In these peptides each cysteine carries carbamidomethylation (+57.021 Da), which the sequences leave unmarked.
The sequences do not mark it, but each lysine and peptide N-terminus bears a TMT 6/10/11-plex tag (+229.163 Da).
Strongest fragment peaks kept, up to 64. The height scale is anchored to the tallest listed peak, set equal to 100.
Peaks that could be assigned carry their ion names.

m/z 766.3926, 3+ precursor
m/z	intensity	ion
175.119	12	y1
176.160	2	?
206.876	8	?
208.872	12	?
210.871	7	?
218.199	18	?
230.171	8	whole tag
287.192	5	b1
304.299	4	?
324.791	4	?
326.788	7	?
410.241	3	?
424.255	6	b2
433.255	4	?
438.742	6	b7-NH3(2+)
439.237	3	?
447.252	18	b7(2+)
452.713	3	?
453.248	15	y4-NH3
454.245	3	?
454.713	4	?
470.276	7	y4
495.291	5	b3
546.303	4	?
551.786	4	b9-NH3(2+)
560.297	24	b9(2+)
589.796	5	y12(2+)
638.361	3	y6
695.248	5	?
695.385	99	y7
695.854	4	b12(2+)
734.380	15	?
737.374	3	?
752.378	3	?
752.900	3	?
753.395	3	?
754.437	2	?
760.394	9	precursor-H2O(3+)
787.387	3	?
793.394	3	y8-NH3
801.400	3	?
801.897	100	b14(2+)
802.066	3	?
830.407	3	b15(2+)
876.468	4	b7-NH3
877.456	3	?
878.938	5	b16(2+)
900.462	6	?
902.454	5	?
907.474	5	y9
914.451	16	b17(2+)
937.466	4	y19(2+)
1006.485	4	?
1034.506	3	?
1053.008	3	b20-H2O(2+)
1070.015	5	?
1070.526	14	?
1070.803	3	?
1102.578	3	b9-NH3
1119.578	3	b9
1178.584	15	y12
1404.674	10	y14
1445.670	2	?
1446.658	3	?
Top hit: GHAGGQRPEPSSPDGPAPPTR 0.99
Calculated monoisotopic mass: 2296.1511 Da; Mass error: +2.1 ppm; Backbone bonds with an ion: 11 of 20; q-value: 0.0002; Species: Rattus norvegicus

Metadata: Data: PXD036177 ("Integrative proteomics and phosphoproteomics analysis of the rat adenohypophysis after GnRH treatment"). This one is from Rattus norvegicus. Conditions of this sample: material: adenohypophysis; multiplexed conditions: negative control and GnRH (gonadorelin) treated. Protein cleavage by trypsin. The instrument in this experiment was Q Exactive HF; ions were fragmented by HCD.